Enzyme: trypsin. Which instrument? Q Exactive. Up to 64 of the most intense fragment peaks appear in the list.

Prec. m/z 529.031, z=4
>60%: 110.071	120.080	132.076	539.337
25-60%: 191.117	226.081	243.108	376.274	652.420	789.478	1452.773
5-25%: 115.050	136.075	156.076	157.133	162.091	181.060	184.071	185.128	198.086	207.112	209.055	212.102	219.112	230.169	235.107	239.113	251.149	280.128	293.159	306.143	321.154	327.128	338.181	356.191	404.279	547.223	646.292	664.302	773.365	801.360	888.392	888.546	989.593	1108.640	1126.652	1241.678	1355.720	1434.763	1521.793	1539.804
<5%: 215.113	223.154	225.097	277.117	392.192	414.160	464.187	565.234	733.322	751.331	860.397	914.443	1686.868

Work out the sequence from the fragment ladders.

Neutral mass 2112.095 Da (precursor m/z 529.031, 4+).

Reading from the C-terminal end, the y series starts at water plus a proton (19.018):
y1 376.274: +357.256 = K(+229.16)
y2 539.337: +163.063 = Y
y3 652.420: +113.083 = L/I
y4 789.478: +137.058 = H
y5 888.546: +99.068 = V
y6 989.593: +101.047 = T
y7 1126.652: +137.059 = H
y8 1241.678: +115.026 = D
y9 1355.720: +114.042 = N
y10 1452.773: +97.053 = P
y11 1539.804: +87.031 = S
y12 1686.868: +147.064 = F
From the last y ion up to MH+: 426.23 = unidentified residues

b series from the N-terminal end, starting value H+ (1.007):
b2 243.108: +242.101 = a gap (could be N + Q, in either order)
b3 356.191: +113.083 = L/I

Given the precursor mass, the b ion at 356.191 and the y ion at 1686.868 break bonds that are 71.05 apart: A

So far the sequence reads [242.101 Da]LAFSPNDHTVHLYK[TMT6plex], with masses in place of the unread parts. I and L are not distinguished.

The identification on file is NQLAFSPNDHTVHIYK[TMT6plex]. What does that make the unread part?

NQ weighs 242.102, for the gap of 242.101.
Peptide mass: 2112.096 Da (calculated).

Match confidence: 99%
Labelled peaks:
ion	m/z
Imm-H	110.071
Imm-F	120.080
Imm-Y	136.075
int(LA-CO)	157.133
int(LA)	185.128
int(AF-CO)	191.117
int(FS-CO)	207.112
int(PN)	212.102
a2	215.113
int(AF)	219.112
int(HI-CO)	223.154
b2-H2O	225.097
b2-NH3	226.081
tag ion	230.169
int(FS)	235.107
int(HT)	239.113
b2	243.108
int(HI)	251.149
int(AFS)	306.143
int(PND)	327.128
b3-H2O	338.181
b3	356.191
y1	376.274
int(SPND)	414.160
int(PNDH)	464.187
y2	539.337
int(PNDHT)	565.234
y3	652.420
int(PNDHTV)	664.302
y4	789.478
y5	888.546
y6	989.593
y7-H2O	1108.640
y7	1126.652
y8	1241.678
y9	1355.720
y10-H2O	1434.763
y10	1452.773
y11-H2O	1521.793
y11	1539.804
y12	1686.868